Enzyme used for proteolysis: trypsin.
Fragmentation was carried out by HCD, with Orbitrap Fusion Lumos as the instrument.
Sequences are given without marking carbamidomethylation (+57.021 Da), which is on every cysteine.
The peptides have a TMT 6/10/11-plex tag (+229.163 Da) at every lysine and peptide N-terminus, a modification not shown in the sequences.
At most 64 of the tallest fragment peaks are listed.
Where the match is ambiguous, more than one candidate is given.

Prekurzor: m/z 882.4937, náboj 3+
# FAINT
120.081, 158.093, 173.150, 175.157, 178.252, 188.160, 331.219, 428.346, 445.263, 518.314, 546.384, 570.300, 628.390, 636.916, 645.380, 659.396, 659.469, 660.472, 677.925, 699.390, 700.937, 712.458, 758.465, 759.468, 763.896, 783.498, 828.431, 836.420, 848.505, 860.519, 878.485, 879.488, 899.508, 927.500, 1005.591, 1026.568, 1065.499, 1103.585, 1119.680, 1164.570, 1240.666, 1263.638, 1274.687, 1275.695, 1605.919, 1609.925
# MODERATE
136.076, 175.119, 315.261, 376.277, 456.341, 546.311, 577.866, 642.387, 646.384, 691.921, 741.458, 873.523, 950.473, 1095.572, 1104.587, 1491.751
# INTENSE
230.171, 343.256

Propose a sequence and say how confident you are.
1) LIPEKDEVVVDANAQYLDR (confidence 99%)

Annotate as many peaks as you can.
imm. Y (136.08), y1-NH3 (158.09), y1 (175.12), intact tag (230.17), a1 (315.26), b1 (343.26), a2 (428.35), b2 (456.34), b6²⁺ (577.87), b7²⁺ (642.39), b8²⁺ (691.92), internal PEKD (699.39), b9²⁺ (741.46), internal PEKDE (828.43), b11²⁺ (848.51), internal PEKDEV (927.50), y8 (950.47), y9 (1065.50), y17²⁺ (1095.57), y10 (1164.57), y11 (1263.64), y13 (1491.75)